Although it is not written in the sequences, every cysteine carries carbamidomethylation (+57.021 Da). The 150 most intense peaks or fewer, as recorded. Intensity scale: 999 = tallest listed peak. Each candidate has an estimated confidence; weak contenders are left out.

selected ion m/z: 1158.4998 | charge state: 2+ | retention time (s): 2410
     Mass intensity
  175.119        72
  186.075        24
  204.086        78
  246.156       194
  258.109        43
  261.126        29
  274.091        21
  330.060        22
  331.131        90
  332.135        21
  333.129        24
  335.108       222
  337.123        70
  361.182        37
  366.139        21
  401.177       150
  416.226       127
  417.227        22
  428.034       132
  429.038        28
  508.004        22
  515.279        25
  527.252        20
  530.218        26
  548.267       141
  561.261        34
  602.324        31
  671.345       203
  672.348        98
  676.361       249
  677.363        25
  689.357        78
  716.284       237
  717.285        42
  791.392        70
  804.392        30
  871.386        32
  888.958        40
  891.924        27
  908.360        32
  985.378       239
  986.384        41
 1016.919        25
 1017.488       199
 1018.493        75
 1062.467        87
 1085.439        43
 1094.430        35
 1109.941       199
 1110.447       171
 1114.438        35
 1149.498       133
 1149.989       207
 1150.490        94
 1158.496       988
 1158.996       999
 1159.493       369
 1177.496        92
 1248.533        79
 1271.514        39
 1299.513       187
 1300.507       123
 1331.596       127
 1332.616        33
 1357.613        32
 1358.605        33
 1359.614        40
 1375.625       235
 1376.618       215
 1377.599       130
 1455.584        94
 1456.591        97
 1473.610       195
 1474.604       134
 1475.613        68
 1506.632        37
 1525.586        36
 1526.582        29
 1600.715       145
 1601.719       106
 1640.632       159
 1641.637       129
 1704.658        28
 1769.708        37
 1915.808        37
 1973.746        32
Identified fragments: 1158.996 = precursor++ 13C, 1158.496 = precursor++, 1159.493 = precursor++ 13C2, 676.361 = y6, 985.378 = b9, 716.284 = b6, 1149.989 = precursor-NH3++, 1017.488 = y9, 1299.513 = b12, 1640.632 = b15, 401.177 = b3, 1600.715 = y15, 548.267 = y5, 1149.498 = precursor-H2O++, 1641.637 = b15 13C, 1331.596 = y12, 1300.507 = b12 13C, 1601.719 = y15 13C, 1150.490 = precursor-NH3++ 13C, 1018.493 = y9 13C, 791.392 = y7, 258.109 = int. QE, 1085.439 = b20++, 717.285 = b6 13C, 986.384 = b9 13C, 1271.514 = a12, 1915.808 = y18, 1525.586 = b14, 1114.438 = b10, 1526.582 = b14 13C, 530.218 = b4, 677.363 = y6 13C
Candidates, best first: {"REDEGEPGDEGQPEDKGSQEK": 0.99}
Elemental formula: C91H142N28O43
Precursor error: +2.8 ppm
Bonds covered: 10 of 20
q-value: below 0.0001
Measured neutral mass: 2314.985 Da

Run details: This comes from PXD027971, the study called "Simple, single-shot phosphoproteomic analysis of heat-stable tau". Species in the dataset: Macaca mulatta and Rattus norvegicus. Recorded for this sample: material: dorsolateral prefrontal cortex; time: 28.6 years of age; age group: aged; extract: heat-stable fraction, TiO2 phosphopeptide enrichment. The protease here was trypsin. Mass spectrometer used: Q Exactive.